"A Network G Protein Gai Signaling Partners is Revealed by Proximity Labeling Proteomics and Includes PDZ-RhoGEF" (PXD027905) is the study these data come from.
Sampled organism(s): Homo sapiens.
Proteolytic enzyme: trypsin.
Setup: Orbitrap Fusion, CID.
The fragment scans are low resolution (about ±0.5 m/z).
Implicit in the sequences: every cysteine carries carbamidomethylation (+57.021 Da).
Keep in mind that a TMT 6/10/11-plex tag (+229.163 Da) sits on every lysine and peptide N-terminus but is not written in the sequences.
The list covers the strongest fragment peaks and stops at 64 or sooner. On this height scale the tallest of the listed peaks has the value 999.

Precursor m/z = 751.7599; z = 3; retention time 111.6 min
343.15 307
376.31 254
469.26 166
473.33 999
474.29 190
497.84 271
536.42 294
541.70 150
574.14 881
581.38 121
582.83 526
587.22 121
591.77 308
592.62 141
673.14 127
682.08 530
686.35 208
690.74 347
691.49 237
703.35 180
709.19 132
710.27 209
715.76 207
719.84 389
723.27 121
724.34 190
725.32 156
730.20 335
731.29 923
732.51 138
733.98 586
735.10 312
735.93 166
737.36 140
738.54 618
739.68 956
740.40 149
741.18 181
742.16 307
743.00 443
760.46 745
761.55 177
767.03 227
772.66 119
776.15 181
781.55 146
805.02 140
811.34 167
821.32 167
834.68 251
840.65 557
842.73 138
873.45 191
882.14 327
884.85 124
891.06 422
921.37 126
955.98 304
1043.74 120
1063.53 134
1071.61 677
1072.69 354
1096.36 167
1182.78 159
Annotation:
y1 376.31
y2 473.33
y4 703.35
y5 760.46
y6 873.45
y8 1071.61
y8(2+) 536.42
y12(2+) 715.76
y16(2+) 955.98
b1 343.15
b6(2+) 469.26
b7(2+) 497.84
b9(2+) 591.77
b11(2+) 690.74
b13(2+) 776.15
b14(2+) 840.65
b15(2+) 891.06
b8-H2O 1063.53
b9-H2O(2+) 582.83
b12-H2O(2+) 738.54
b13-H2O(2+) 767.03
b15-H2O(2+) 882.14
b4 or y4-NH3 686.35
y2 isotope 474.29
y5 isotope 761.55
y8 isotope 1072.69
Candidate: IPVFHNGSTPTLGETPK (0.99)
Formula: C97[13C]8H167N23[15N]2O29
Calculated mass: 2252.2571 Da
Precursor error: +0.4 ppm
Matched intensity: 48%
Cleavages seen: 11 of 16
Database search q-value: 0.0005
Protein: Sodium bicarbonate cotransporter 3 (SLC4A7, Q9Y6M7)
Location: 549-565
Neutral mass: 2252.258 Da
Residues whose order the peaks leave open: P2-H5, S8-T9, P10-T11